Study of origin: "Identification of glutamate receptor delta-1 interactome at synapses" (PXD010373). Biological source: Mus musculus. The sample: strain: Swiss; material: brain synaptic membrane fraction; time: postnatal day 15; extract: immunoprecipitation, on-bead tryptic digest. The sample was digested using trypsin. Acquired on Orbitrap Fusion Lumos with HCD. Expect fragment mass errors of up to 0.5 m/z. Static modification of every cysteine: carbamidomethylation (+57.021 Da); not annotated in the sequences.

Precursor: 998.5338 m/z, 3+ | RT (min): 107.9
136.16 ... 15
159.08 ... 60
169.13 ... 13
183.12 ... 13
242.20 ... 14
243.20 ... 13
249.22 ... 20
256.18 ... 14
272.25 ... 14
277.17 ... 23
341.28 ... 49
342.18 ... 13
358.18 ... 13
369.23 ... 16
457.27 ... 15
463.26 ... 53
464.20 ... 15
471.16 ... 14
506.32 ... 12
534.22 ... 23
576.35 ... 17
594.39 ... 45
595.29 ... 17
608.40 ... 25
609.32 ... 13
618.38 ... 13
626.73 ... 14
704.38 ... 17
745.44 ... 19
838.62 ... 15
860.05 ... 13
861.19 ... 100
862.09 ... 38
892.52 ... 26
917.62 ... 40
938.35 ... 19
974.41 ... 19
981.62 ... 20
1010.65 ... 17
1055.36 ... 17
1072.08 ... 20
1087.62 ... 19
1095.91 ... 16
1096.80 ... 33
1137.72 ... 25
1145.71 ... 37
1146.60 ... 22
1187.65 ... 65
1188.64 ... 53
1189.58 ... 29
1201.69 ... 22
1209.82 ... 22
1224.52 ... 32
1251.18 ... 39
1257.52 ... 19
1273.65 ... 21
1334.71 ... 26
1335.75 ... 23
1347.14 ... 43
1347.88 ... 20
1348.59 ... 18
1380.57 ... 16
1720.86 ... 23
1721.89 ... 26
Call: LYWLQVDNQLPGTMFPVVFHPVAPPK
ID confidence: almost certain
Modified residues: none
Elemental formula: C145H213N33O34S
Error: +4.1 ppm
Bonds covered: 15 of 25
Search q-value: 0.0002
Protein: Intermembrane lipid transfer protein VPS13C (Vps13c, Q8BX70)
Location: 3199-3224
Protein's organism: Mus musculus
Stretches of unproven order: L1-Y2, D7-N8, P11-M14, P16-V18, V22-A23, P24-K26
Annotation:
ion	m/z
immonium Y	136.16
immonium W	159.08
a_2	249.22
y_5^2	256.18
b_2	277.17
y_3	341.28
b_3	463.26
b_3 M+1	464.20
b_4	576.35
y_11^2	594.39
y_6	608.40
y_6 M+1	609.32
b_5	704.38
y_7	745.44
y_16^2	861.19
y_8	892.52
y_17^2	917.62
y_18^2	981.62
y_20^2	1095.91
y_21^2	1145.71
y_11	1187.65
y_11 M+1	1188.64
y_22^2	1209.82
b_10	1273.65
y_12	1334.71
y_12 M+1	1335.75
y_16	1720.86
y_16 M+1	1721.89